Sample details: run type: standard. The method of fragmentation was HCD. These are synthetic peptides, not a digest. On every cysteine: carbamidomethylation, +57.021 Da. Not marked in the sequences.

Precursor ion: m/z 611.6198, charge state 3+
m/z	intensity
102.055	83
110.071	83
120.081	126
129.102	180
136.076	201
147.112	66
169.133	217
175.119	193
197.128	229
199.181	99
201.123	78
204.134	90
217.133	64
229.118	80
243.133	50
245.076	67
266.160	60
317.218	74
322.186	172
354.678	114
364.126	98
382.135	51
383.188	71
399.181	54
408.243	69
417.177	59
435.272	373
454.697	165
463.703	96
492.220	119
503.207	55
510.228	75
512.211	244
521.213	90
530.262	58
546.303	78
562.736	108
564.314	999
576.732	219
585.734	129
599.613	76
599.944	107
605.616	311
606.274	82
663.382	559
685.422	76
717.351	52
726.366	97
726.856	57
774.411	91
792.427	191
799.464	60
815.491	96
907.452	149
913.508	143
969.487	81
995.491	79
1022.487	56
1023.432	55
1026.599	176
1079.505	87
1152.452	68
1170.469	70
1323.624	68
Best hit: EDHKPFGDDEVELFR
Estimated confidence: secure
Modified residues: none
Molecular formula: C81H117N21O28
Precursor mass error: -0.1 ppm
Explained intensity: 68%
Bonds covered: 12 of 14
Measured neutral mass: 1831.838 Da
Peak labels:
mz,ion
564.31,y4
663.38,y5
435.27,y3
605.62,p-H2O^3+
512.21,b9-H2O^2+
576.73,b10-H2O^2+
175.12,y1
792.43,y6
322.19,y2
454.70,b8-H2O^2+
907.45,y7
585.73,b10^2+
120.08,imm(F)
492.22,b4-H2O
364.13,b3-H2O
726.37,y12^2+
463.70,b8^2+
774.41,y6-H2O
521.21,b9^2+
1079.51,y9
102.06,a1
110.07,imm(H)
229.12,int. EV
546.30,y4-H2O
201.12,int. EV-CO
510.23,b4
1170.47,b10
1323.62,y11
1152.45,b10-H2O
245.08,b2
266.16,int. HK
417.18,int. PFGD
530.26,y13^3+
1022.49,y8
1023.43,b9-H2O
717.35,y12-H2O^2+
382.14,b3
243.13,int. EL